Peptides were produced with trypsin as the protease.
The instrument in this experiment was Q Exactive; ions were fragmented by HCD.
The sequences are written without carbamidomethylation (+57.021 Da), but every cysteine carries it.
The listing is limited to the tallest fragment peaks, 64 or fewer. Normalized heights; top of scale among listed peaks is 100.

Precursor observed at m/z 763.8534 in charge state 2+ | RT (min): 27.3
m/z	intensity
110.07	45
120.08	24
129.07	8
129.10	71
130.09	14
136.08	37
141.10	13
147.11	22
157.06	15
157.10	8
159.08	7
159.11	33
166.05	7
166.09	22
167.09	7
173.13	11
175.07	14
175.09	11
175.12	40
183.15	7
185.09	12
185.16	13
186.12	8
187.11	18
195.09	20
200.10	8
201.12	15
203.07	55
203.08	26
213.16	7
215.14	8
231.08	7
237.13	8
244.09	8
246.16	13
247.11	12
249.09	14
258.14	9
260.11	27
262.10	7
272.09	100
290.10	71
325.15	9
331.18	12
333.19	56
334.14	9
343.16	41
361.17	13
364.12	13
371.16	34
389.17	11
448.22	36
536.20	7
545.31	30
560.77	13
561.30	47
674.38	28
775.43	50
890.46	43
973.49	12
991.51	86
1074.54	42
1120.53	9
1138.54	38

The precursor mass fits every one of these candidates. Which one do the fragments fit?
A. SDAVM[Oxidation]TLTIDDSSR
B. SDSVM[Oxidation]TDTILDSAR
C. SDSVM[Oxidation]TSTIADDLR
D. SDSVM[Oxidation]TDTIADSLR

SDSVM[Oxidation]TDTILDSAR, option B.

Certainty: firm, 99%
Peak annotations:
m/z 159.08: int SA
m/z 159.11: int SV-CO
m/z 175.07: a2
m/z 175.12: y1
m/z 187.11: int SV
m/z 203.07: b2
m/z 215.14: int TI
m/z 231.08: int M[Oxidation]T-H2O
m/z 246.16: y2
m/z 247.11: int VM[Oxidation]
m/z 249.09: int M[Oxidation]T
m/z 262.10: a3
m/z 272.09: b3-H2O
m/z 290.10: b3
m/z 333.19: y3
m/z 334.14: int SVM[Oxidation]
m/z 361.17: a4
m/z 364.12: int M[Oxidation]TD
m/z 371.16: b4-H2O
m/z 389.17: b4
m/z 448.22: y4
m/z 536.20: b5
m/z 560.77: y10-H2O++
m/z 561.30: y5
m/z 674.38: y6
m/z 775.43: y7
m/z 890.46: y8
m/z 973.49: y9-H2O
m/z 991.51: y9
m/z 1074.54: y10-CH4SO
m/z 1120.53: y10-H2O
m/z 1138.54: y10